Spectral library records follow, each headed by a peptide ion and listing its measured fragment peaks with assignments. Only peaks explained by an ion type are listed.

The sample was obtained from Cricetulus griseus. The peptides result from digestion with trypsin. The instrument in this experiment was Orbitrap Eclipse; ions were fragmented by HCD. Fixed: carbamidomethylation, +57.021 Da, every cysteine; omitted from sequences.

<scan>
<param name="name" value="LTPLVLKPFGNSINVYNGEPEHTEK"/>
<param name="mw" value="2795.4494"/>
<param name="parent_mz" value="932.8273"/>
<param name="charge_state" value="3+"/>
<mass>183.149 187.144 211.144 215.139 242.187 294.181 310.213 377.204 423.297 425.276 506.335 514.262 524.345 551.392 602.268 602.768 637.429 722.347 740.357 926.420 1007.967 1016.473 1016.974 1040.462 1186.506 1203.525 1302.595 1399.612 1416.635 1417.639</mass>
<relInt>29 35 51 31 12 10 64 10 37 9 10 21 22 20 10 11 13 9 100 49 13 23 54 69 14 94 21 10 38 49</relInt>
<ion>"internal PL-28" "a(2)" "internal PL" "b(2)" "internal LK" "b(3)-18" "internal PLV" "y(3)" "internal PLVL" "b(4)" "b(5)-18" "y(4)" "b(5)" "internal PLVLK" "y(10)(2+)" "y(10)(2+) iso1" "b(6)" "y(6)-18" "y(6)" "y(8)" "y(18)-17(2+)" "y(18)(2+)" "y(18)(2+) iso1" "y(9)" "y(10)-17" "y(10)" "y(11)" "y(12)-17" "y(12)" "y(12) iso1"</ion>
</scan>
Match confidence: confident, 99%

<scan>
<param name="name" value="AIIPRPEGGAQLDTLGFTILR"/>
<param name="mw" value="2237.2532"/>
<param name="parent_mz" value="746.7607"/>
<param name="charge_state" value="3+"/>
<mass>157.134 175.119 185.129 187.144 215.139 242.150 244.093 288.204 298.213 502.335 545.805 602.348 649.404 706.426 710.384 819.510 920.558 962.029 962.535 971.033 1017.575 1027.572 1035.585 1090.602 1148.670 1203.687</mass>
<relInt>19 28 30 9 9 10 7 7 15 12 14 7 21 100 12 26 24 7 28 40 6 9 38 34 14 9</relInt>
<ion>"a(2)" "y(1)" "b(2)" "internal TL-28" "internal TL" "internal QL" "internal EGG" "y(2)" "b(3)" "y(4)" "b(11)(2+)" "b(12)(2+)" "y(5)" "y(6)" "b(14)(2+)" "y(7)" "y(8)" "y(18)-18(2+)" "b(10)" "y(18)(2+)" "y(9)-18" "y(19)(2+)" "y(9)" "b(11)" "y(10)" "b(12)"</ion>
</scan>
Match confidence: confident, 99%

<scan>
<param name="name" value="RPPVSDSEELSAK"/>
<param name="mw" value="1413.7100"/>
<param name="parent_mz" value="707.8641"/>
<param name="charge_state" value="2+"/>
<mass>129.102 130.086 147.113 218.150 254.161 305.182 418.266 599.294 629.809 652.340 698.859 763.384 868.417 997.456 1110.542 1179.554 1197.574 1240.612 1268.614</mass>
<relInt>100 22 82 30 19 48 20 19 22 34 69 27 22 72 29 14 29 20 49</relInt>
<ion>"y(1)-18" "y(1)-17" "y(1)" "y(2)" "b(2)" "y(3)" "y(4)" "b(11)(2+)" "y(12)(2+)" "b(6)" "prec-18(2+)" "y(7)" "b(8)" "b(9)" "b(10)" "b(11)-18" "b(11)" "y(12)-18" "b(12)"</ion>
</scan>
Match confidence: confident, 99%

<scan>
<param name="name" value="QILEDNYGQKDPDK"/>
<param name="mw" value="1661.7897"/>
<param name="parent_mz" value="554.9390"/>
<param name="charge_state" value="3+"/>
<mass>147.113 185.092 213.087 214.155 215.140 224.140 242.150 243.135 262.140 341.183 359.193 429.210 474.220 532.755 548.935 581.294 590.268 602.314 643.805 645.785 654.790 695.337 711.332 749.845 787.396</mass>
<relInt>23 15 6 28 9 9 7 10 12 7 100 8 9 13 39 9 30 8 45 21 50 17 47 7 27</relInt>
<ion>"y(1)" "internal DP-28" "internal DP" "a(2)" "internal LE-28" "b(2)-18" "b(2)" "internal LE" "y(2)" "y(3)-18" "y(3)" "internal GQKD" "y(4)" "y(9)(2+)" "prec-18(3+)" "b(5)-18" "y(10)(2+)" "y(5)" "b(11)-18(2+)" "y(11)-18(2+)" "y(11)(2+)" "b(6)-18" "y(12)(2+)" "b(13)-18(2+)" "y(7)"</ion>
</scan>
Match confidence: confident, 99%

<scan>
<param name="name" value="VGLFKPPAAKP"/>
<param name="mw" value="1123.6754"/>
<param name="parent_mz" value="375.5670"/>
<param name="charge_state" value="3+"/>
<mass>116.071 120.081 129.102 157.097 240.135 244.166 266.150 290.677 337.188 368.230 465.283 483.293 580.346 708.440</mass>
<relInt>26 37 100 8 7 5 6 7 16 8 63 9 34 4</relInt>
<ion>"y(1)" "imm F" "a(2)" "b(2)" "internal PAA" "y(2)" "internal PPA" "y(6)(2+)" "internal PPAA" "y(4)-18" "internal PPAAK" "y(5)" "y(6)" "y(7)"</ion>
</scan>
Match confidence: confident, 99%

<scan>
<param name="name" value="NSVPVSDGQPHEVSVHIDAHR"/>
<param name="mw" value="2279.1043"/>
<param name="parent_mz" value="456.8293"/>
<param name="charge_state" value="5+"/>
<mass>169.134 175.119 186.088 197.129 202.083 203.067 226.119 235.120 283.142 301.152 364.164 374.698 380.194 383.216 398.205 433.891 466.242 498.243 517.282 527.936 566.278 581.804 595.289 611.328 650.334 698.860 748.387 934.487 1033.556 1162.598</mass>
<relInt>20 22 10 8 13 18 16 28 32 49 10 29 14 30 34 14 62 52 8 20 20 21 46 55 34 100 26 19 17 20</relInt>
<ion>"internal VP-28" "y(1)" "internal GQ" "internal VP" "b(2)" "internal SD" "internal QP" "internal PH" "b(3)-18" "b(3)" "internal PHE" "y(6)(2+)" "b(4)-18" "y(3)" "b(4)" "y(11)(3+)" "y(12)(3+)" "y(4)" "y(9)(2+)" "y(14)(3+)" "y(15)(3+)" "y(10)(2+)" "y(16)(3+)" "y(5)" "y(11)(2+)" "y(12)(2+)" "y(6)" "y(8)" "y(9)" "y(10)"</ion>
</scan>
Match confidence: confident, 99%